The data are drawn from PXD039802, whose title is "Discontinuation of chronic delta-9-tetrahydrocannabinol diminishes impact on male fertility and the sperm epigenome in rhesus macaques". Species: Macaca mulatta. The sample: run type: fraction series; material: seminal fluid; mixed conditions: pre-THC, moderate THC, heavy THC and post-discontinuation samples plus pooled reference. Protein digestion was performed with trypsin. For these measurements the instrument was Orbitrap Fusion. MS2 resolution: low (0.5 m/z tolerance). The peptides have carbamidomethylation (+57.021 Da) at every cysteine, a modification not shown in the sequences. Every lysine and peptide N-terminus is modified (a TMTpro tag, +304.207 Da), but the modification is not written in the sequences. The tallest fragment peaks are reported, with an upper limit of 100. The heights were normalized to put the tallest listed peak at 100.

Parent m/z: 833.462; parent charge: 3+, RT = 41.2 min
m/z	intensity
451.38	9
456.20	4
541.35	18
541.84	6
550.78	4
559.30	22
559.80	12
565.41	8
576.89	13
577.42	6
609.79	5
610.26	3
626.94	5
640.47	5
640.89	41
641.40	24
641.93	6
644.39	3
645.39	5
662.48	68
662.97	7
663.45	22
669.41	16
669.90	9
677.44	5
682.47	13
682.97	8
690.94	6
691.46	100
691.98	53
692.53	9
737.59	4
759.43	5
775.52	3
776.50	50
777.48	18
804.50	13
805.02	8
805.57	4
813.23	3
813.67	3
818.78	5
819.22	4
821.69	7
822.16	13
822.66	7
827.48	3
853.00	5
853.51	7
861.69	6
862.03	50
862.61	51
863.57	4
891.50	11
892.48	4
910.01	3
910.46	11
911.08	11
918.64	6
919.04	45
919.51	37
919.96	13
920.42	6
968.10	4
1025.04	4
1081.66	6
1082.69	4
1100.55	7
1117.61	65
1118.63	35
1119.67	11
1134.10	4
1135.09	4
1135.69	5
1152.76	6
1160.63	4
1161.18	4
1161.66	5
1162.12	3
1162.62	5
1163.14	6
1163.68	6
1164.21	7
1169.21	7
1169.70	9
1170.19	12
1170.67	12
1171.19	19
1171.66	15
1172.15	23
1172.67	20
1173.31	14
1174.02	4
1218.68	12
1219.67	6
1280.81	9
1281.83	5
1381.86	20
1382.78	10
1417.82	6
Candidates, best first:
  KSGAEAQTPEDNPNK	99%
PTMs: only the fixed ones | Molecular formula: C88[13C]21H179N23[15N]6O36 | Calculated mass: 2497.3594 Da | Matched intensity: 51% | From protein: Trans-golgi network protein 2 (TGOLN2, A0A1D5QHS8) | Location: 83-97 | Taxon: Macaca mulatta | Neutral mass: 2497.364 Da | Order not shown by the fragments: S2-E5, P9-E10
Fragment annotation: 451.38 -> y1, 541.35 -> b5^2, 559.30 -> y7^2, 565.41 -> y2, 576.89 -> b6^2, 640.89 -> b7^2, 662.48 -> y3, 682.47 -> b8-H2O^2, 691.46 -> b8^2, 737.59 -> b1, 776.50 -> y4, 777.48 -> y4 iso1, 804.50 -> b10^2, 862.03 -> b11^2, 891.50 -> y5, 892.48 -> y5 iso1, 919.04 -> b12^2, 1081.66 -> b5, 1082.69 -> b5 iso1, 1117.61 -> y7, 1118.63 -> y7 iso1, 1135.69 -> b6-NH3, 1152.76 -> b6, 1218.68 -> y8, 1219.67 -> y8 iso1, 1280.81 -> b7, 1281.83 -> b7 iso1, 1381.86 -> b8, 1382.78 -> b8 iso1, 1417.82 -> y10